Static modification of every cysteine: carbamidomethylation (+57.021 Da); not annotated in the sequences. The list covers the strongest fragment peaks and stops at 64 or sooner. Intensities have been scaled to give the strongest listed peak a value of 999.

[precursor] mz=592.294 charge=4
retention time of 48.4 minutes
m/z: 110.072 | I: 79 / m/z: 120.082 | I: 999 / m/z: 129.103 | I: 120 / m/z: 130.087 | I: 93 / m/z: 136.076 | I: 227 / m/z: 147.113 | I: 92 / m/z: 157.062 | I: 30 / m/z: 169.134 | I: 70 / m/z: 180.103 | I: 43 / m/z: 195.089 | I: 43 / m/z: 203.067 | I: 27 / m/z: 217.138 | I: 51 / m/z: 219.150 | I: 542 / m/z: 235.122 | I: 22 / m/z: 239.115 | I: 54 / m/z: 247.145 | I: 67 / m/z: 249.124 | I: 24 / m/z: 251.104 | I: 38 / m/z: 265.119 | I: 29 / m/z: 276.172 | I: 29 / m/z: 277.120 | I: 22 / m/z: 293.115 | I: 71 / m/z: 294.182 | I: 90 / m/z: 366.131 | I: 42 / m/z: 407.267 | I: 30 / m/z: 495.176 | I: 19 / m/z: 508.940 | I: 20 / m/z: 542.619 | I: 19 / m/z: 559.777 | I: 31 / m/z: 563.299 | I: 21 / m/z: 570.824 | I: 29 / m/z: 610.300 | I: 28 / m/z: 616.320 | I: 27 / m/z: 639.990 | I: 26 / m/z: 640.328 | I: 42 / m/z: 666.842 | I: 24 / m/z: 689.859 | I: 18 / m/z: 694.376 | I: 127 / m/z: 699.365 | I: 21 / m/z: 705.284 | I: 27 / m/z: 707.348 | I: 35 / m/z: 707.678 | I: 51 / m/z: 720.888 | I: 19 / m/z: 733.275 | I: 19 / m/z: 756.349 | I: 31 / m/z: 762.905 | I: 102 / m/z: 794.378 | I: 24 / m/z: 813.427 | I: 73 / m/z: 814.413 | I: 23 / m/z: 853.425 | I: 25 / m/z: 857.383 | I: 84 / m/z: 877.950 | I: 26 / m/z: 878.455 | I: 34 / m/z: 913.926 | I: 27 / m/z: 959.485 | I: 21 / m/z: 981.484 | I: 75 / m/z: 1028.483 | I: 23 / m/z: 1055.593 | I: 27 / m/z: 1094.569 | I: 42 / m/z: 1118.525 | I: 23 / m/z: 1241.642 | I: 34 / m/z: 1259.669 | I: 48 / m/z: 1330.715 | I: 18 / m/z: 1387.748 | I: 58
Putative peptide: FVSDYETHGAGFSIRYEIFK
Confidence: very strong
Theoretical neutral mass: 2365.1379 Da
Backbone bonds with an ion: 14 of 19
From protein: Neuropilin-1 (NRP1, O14786)
Location: 123-142
Species: Homo sapiens
Precursor neutral mass: 2365.147 Da
Order taken from the database: F1-V2, S3-D4, G11-F12, S13-I14, Y16-E17
Identified fragments: imm. F (120.082), a2 (219.150), imm. Y (136.076), y12(2+) (694.376), y1-H2O (129.103), y13(2+) (762.905), y1-NH3 (130.087), y1 (147.113), y2 (294.182), imm. H (110.072), y14(2+) (813.427), int(YE) (293.115), b2 (247.145), y12 (1387.748), int(TH) (239.115), y18(3+) iso1 (707.678), y10 (1259.669), int(HG) (195.089), y16(3+) iso1 (640.328), int(SDY) (366.131), y18(3+) (707.348), y15(2+) iso1 (878.455), b14(2+) (756.349), y3 (407.267), int(YE-CO) (265.119), y2-H2O (276.172), int(SD) (203.067), y8 (1055.593), y15(2+) (877.950), y16(3+) (639.990), b18-NH3(2+) (1028.483), y16(2+) (959.485), y5 (699.365), y13(3+) (508.940), int(SDYE) (495.176), y14(3+) (542.619), y11 (1330.715)

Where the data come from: organism=Homo sapiens. The proteins had been digested by trypsin. The data were collected using HCD fragmentation.